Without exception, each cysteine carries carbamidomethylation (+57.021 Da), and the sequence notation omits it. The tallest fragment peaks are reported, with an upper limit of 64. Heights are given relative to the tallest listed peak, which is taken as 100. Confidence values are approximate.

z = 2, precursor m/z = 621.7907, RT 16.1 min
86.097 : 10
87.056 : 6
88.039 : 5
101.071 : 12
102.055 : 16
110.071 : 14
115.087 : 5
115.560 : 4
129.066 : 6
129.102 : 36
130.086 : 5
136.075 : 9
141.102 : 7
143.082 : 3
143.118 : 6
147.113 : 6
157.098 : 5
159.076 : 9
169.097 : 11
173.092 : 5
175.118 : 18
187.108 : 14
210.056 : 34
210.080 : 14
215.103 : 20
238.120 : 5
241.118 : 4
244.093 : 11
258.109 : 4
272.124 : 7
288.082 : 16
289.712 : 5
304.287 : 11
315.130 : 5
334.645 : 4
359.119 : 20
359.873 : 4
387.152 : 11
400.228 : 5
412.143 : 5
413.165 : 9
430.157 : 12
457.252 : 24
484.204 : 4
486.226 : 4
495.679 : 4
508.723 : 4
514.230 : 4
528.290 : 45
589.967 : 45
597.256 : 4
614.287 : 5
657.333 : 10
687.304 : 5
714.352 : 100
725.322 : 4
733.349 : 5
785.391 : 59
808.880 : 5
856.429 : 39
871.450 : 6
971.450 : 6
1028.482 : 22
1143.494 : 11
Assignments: 714.352: y8; 785.391: y9; 528.290: y6; 856.429: y10; 457.252: y5; 1028.482: y12; 215.103: b2; 359.119: DGDA internal; 175.118: y1; 102.055: Imm-E; 288.082: DGD internal; 187.108: a2; 101.071: AG-CO internal; 1143.494: y13; 387.152: b4; 244.093: GDA internal; 169.097: PA internal; 657.333: y7; 272.124: b3; 141.102: PA-CO internal; 129.066: AG internal; 971.450: y11; 88.039: Imm-D; 400.228: y4; 315.130: GDAA internal; 115.087: AA-CO internal; 258.109: DAA internal; 486.226: y11++; 143.082: AA internal
Putative peptide: VDGDAAGEAGGPAR
Chance of being right: 0.99
Competing matches: none in contention
Mods: none
Calculated monoisotopic mass: 1241.5636 Da
Error: +2.6 ppm
Matched intensity: 62%
Protein: Rhoptry kinase family protein ROP25 (TGGT1_202780, S7UUP9)
Taxon: Toxoplasma gondii
Measured neutral mass: 1241.567 Da
Order not fixed by the main ion series: G11-A13

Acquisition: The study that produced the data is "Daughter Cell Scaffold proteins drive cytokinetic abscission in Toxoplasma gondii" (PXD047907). Taxon: Toxoplasma gondii GT1. Recorded for this sample: material: tachyzoites. The peptides result from digestion with trypsin. Mass spectrometer used: Q Exactive.